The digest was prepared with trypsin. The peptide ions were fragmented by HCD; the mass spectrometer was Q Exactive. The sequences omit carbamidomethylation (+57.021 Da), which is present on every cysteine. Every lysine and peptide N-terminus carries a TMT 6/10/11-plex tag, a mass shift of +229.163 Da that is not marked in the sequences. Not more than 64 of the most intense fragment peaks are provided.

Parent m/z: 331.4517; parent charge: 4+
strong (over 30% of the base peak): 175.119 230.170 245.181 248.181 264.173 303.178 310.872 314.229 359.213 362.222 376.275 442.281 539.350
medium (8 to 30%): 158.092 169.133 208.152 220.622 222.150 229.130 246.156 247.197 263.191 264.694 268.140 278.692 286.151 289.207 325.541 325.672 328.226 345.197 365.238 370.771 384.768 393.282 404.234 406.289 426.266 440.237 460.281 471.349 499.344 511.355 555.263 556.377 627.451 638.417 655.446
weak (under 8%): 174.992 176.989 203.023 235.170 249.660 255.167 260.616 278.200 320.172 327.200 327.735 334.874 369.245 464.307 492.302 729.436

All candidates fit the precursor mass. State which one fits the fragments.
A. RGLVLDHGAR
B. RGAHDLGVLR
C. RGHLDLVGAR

Result: A, RGLVLDHGAR.

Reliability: 0.99
Peak assignments:
- 175.119: y1
- 246.156: y2
- 303.178: y3
- 440.237: y4
- 220.622: y4++
- 555.263: y5
- 222.150: b2++
- 556.377: b3
- 278.692: b3++
- 655.446: b4
- 328.226: b4++
- 384.768: b5++
- 442.281: b6++
- 158.092: y1-NH3
- 229.130: y2-NH3
- 286.151: y3-NH3
- 325.672: y6-H2O++
- 426.266: b2-NH3
- 539.350: b3-NH3
- 638.417: b4-NH3
- 627.451: a4
- 230.170: intact tag